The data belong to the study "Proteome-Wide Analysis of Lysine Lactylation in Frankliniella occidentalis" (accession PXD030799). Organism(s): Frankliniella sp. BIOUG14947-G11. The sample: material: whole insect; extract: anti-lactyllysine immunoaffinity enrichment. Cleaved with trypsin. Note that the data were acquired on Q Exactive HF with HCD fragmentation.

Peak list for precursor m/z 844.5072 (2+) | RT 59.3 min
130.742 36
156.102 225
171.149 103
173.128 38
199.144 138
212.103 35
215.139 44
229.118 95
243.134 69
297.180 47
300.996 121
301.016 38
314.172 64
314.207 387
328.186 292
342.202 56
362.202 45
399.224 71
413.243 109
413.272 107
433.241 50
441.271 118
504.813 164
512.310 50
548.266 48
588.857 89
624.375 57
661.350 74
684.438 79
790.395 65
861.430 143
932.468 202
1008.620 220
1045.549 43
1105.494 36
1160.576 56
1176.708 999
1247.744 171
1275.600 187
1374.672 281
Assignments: y5 at 684.438, y8 at 1008.620, y8 2+ at 504.813, y10 at 1176.708, y10 2+ at 588.857, y11 at 1247.744, y11 2+ at 624.375, b2 at 199.144, b3 at 328.186, b4 at 441.271, b5 at 512.310, a2 at 171.149, int PN at 212.103, int EI-CO at 215.139, int VE at 229.118, int EI at 243.134, int EIA at 314.172, int IK(+72.02) at 314.207, int VEI at 342.202
Likeliest peptide: VVEIAPAPNLPIK(+72.02)VR
Confidence: unlikely, 35%
Precursor neutral mass: 1687.000 Da